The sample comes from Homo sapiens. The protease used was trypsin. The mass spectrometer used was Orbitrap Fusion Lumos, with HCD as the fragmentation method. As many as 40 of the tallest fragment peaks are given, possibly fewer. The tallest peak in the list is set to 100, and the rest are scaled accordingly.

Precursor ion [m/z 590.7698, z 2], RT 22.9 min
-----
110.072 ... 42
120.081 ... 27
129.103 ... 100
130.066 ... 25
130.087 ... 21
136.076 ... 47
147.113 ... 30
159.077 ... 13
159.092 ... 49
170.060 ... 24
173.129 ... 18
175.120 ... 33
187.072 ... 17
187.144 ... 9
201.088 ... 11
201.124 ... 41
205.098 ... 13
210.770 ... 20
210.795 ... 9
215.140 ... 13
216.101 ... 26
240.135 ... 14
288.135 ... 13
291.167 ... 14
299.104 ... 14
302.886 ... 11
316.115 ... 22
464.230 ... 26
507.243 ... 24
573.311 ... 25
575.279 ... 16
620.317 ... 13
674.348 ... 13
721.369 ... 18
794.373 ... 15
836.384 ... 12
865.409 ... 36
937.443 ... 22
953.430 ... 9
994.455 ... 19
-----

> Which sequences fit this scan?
{"WEATWSEGSK": 0.99}

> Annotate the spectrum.
y1 147.113, y3 291.167, y5 507.243, y7 794.373, y8 865.409, y9 994.455, y1-H2O 129.103, y1-NH3 130.087, a2 288.135, W immonium 159.092